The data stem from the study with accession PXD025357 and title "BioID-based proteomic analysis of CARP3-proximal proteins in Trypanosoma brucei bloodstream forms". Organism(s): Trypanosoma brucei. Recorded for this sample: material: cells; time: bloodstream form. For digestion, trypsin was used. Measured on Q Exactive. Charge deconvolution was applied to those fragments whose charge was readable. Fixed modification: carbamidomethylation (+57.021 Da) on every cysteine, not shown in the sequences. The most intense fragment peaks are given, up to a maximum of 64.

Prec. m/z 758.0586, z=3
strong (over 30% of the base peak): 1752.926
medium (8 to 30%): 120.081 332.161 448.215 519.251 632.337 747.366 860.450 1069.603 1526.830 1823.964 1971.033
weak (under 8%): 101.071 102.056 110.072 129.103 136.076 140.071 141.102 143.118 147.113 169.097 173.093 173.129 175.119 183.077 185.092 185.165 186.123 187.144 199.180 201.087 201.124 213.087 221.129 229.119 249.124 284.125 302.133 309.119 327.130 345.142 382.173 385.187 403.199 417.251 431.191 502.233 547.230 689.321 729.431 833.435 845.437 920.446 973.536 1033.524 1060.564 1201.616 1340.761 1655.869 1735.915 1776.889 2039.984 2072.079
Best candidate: EATFAPEGEVQRIDGELLAAR
Certainty: 90%
Share of listed intensity explained: 55%
Backbone bonds with an ion: 9 of 20
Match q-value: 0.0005
From protein: Uncharacterized protein (Tb07.8P12.730, Q57U03)
Location: 283-303
Protein's organism: Trypanosoma brucei
Identified fragments:
- 1752.926: y16
- 1823.964: y17
- 1971.033: y18
- 120.081: imm(F)
- 1526.830: y14
- 175.119: y1
- 169.097: AP internal
- 2072.079: y19
- 1655.869: y15
- 431.191: b4-H2O
- 729.431: y7
- 284.125: b3-H2O
- 1735.915: y16-NH3
- 201.124: EV-CO internal
- 201.087: b2
- 141.102: AP-CO internal
- 102.056: a1
- 249.124: TF internal
- 173.093: a2
- 221.129: TF-CO internal
- 101.071: imm(Q)
- 302.133: b3
- 502.233: b5-H2O
- 229.119: EV internal
- 183.077: b2-H2O
- 1340.761: y12